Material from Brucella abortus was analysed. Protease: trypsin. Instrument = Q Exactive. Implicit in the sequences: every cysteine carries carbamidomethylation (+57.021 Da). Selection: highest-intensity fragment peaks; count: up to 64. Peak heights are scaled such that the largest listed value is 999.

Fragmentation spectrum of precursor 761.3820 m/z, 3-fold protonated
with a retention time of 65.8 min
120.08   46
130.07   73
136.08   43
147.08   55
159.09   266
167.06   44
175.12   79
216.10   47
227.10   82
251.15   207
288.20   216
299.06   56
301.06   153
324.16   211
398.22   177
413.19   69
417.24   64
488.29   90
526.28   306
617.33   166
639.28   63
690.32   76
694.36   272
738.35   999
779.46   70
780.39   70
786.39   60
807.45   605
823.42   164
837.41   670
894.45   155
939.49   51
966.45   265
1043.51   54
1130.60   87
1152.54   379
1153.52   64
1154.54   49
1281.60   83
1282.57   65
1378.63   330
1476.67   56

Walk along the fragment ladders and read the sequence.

The neutral mass of the precursor (m/z 761.3820, 3+) is 2281.124 Da.

y ions in order from the C-terminus, measured from water plus a proton (19.018):
y1 175.12: +156.10 = R
y2 288.20: +113.08 = L/I
y3 417.24: +129.04 = E
y4 488.29: +71.05 = A
y5 617.33: +129.04 = E
y6 780.39: +163.06 = Y
y7 837.41: +57.02 = G
y8 966.45: +129.04 = E
y9 1152.54: +186.09 = W
y10 1281.60: +129.06 = E
The whole peptide (MH+) lies 1000.53 above the last y ion, matching a stretch of undetermined residues

With a proton (1.007) as the starting point, the b ladder from the N-terminus reads:
b2 251.15: +250.14 = a mass that would fit H + L/I
b3 398.22: +147.07 = F
b4 526.28: +128.06 = Q
b6 694.36: +168.08 = a mass that would fit A + P
b7 807.45: +113.09 = L/I
b(n) 1130.60: +323.15 = a mass that would fit H + W

The complement of y 1281.60 lies 194.09 from b 807.45: a mass that would fit G + H, or P + P

The steps fix [250.14 Da]FQ[168.08 Da]L[194.09 Da]EWEGYEAELR, where a mass stands for residues that they leave open. Mass does not tell L from I, so L stands for either.

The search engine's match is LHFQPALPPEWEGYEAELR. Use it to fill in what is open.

250.14 = LH (calculated 250.143)
168.08 = PA (calculated 168.090)
194.09 = PP (calculated 194.106)
Total: 2281.117 Da calculated, 2281.124 Da from the precursor.

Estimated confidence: 0.99
Assigned peaks: {"738.35": "y12++", "837.41": "y7+", "807.45": "b7+", "1152.54": "y9+", "1378.63": "y11+", "526.28": "b4+", "694.36": "b6+", "159.09": "W immonium", "966.45": "y8+", "288.20": "y2+", "324.16": "int. PPE", "251.15": "b2+", "398.22": "b3+", "617.33": "y5+", "488.29": "y4+", "1130.60": "b10+", "1281.60": "y10+", "227.10": "int. PE", "175.12": "y1+", "780.39": "y6+", "779.46": "a7+", "417.24": "y3+", "639.28": "int. PPEWE", "120.08": "F immonium", "136.08": "Y immonium"}